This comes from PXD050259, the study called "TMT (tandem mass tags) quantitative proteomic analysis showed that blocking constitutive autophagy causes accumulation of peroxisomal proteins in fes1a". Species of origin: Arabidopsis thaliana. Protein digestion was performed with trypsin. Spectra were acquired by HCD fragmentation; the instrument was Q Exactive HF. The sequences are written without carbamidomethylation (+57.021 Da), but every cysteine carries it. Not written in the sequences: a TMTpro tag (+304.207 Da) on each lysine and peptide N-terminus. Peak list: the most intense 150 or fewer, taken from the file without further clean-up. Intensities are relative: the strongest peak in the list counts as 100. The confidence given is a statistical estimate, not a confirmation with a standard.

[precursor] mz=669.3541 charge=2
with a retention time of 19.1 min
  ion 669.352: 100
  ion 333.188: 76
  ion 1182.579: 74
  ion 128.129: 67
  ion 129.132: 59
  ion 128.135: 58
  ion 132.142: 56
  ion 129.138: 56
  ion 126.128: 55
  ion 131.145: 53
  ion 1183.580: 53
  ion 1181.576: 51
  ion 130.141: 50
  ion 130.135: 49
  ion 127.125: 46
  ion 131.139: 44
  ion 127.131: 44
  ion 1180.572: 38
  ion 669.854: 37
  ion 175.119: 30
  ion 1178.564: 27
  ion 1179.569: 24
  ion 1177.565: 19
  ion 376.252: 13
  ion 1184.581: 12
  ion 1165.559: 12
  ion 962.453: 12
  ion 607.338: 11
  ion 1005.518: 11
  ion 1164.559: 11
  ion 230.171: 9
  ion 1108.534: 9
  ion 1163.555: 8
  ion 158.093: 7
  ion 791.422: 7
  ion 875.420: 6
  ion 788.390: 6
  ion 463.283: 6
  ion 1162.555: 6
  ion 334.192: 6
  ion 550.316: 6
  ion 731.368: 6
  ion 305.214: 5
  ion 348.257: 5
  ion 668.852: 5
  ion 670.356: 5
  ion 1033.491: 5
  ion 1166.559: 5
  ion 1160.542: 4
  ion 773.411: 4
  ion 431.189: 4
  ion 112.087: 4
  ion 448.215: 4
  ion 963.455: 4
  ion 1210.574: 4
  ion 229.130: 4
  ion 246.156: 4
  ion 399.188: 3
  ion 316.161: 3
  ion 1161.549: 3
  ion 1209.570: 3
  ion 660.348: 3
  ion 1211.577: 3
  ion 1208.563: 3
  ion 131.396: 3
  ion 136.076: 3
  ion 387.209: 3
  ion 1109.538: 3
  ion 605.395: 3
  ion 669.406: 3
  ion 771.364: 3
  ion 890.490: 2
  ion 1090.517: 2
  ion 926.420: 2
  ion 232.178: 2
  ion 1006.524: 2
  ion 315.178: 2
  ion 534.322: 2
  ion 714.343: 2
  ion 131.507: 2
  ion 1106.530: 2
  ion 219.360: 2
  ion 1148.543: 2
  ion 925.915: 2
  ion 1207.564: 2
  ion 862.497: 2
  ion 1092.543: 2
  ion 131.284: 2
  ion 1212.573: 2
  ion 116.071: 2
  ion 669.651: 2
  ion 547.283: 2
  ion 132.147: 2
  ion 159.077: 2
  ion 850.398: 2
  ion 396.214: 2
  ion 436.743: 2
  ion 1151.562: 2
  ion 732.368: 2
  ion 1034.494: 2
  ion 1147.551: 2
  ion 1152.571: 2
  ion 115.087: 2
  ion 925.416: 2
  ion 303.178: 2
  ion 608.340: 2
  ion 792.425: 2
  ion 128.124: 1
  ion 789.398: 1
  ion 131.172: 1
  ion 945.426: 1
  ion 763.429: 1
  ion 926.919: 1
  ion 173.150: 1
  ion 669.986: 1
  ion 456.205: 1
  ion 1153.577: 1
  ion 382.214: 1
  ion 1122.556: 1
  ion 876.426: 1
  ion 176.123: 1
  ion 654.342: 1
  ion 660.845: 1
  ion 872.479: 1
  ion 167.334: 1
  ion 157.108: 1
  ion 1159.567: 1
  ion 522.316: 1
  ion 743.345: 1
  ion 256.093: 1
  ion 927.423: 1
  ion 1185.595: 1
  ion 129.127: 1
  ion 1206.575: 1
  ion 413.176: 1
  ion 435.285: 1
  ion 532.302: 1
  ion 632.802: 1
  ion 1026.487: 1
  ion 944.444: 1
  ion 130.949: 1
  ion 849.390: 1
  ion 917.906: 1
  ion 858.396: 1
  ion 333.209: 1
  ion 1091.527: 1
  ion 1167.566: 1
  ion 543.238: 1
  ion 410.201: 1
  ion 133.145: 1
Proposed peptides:
1) ASSGPSVDSAR, 99%
Modifications: only the fixed ones; Formula: C48[13C]7H93N15[15N]2O21; Precursor mass error: +2.2 ppm; Matched intensity: 69%; Bonds covered: 9 of 10; Observed mass: 1336.694 Da; Residues the ladder does not order: P5-S6
Assignments:
imm. R-NH3 112.087
tag reporter 126.128
tag reporter 127.125
tag reporter 127.131
tag reporter 128.124
tag reporter 128.129
tag reporter 128.135
tag reporter 129.127
tag reporter 129.132
tag reporter 129.138
tag reporter 130.135
tag reporter 130.141
tag reporter 131.139
tag reporter 131.145
tag reporter 132.142
tag reporter 132.147
tag reporter 133.145
y1-H2O 157.108
y1-NH3 158.093
int. SA 159.077
y1 175.119
y1 M+1 176.123
y2-NH3 229.130
y2 246.156
tag ion 305.214
y3-H2O 315.178
y3-NH3 316.161
y3 333.188
y3 M+1 334.192
a1 348.257
b1 376.252
int. PSVD 399.188
y4-NH3 431.189
a2 435.285
y4 448.215
b2 463.283
a3 522.316
b3-H2O 532.302
y5 547.283
b3 550.316
b4 607.338
b4 M+1 608.340
prec-H2O^2+ 660.348
prec-H2O^2+ M+1 660.845
prec^2+ 669.352
prec^2+ M+1 669.854
prec^2+ M+2 670.356
y7-NH3 714.343
y7 731.368
y7 M+1 732.368
a6 763.429
y8-NH3 771.364
b6-H2O 773.411
y8 788.390
y8 M+1 789.398
b6 791.422
b6 M+1 792.425
y9-NH3 858.396
a7 862.497
b7-H2O 872.479
y9 875.420
y9 M+1 876.426
b7 890.490
y10-H2O 944.444
y10-NH3 945.426
y10 962.453
y10 M+1 963.455
b8 1005.518
b8 M+1 1006.524
b9 1092.543